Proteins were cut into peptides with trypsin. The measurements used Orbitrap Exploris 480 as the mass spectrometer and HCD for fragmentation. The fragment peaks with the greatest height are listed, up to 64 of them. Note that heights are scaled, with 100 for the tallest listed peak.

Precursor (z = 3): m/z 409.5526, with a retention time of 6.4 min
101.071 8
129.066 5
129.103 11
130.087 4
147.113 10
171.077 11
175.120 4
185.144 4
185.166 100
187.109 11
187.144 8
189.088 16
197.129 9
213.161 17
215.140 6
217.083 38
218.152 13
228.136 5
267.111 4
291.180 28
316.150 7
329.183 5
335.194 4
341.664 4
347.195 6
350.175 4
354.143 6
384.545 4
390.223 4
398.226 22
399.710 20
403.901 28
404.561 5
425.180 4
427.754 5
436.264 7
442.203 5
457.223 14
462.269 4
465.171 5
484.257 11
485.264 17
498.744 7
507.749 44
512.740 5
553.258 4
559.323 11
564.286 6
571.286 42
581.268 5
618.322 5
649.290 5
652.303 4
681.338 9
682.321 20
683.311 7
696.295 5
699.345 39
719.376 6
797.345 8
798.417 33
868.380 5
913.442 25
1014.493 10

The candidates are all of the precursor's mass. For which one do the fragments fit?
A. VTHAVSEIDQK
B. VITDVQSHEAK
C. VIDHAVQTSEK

VITDVQSHEAK, choice B. Count the b and y ions that match: 2 for A, 15 for B and 5 for C.

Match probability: 0.99
Annotation: 101.07: immonium Q; 129.10: y1-H2O; 130.09: y1-NH3; 147.11: y1; 185.17: a2; 187.14: internal IT-CO; 189.09: internal TD-CO; 197.13: internal IT-H2O; 213.16: b2; 215.14: internal IT; 217.08: internal TD; 218.15: y2; 228.14: internal VQ; 267.11: internal HE; 316.15: internal TDV; 329.18: y3-H2O; 341.66: y6-NH3^2; 347.20: y3; 350.18: y6^2; 354.14: internal SHE; 399.71: y7^2; 425.18: internal SHEA; 457.22: y8^2; 484.26: y4; 498.74: y9-H2O^2; 507.75: y9^2; 564.29: y10^2; 571.29: y5; 681.34: y6-H2O; 682.32: y6-NH3; 699.35: y6; 798.42: y7; 913.44: y8; 1014.49: y9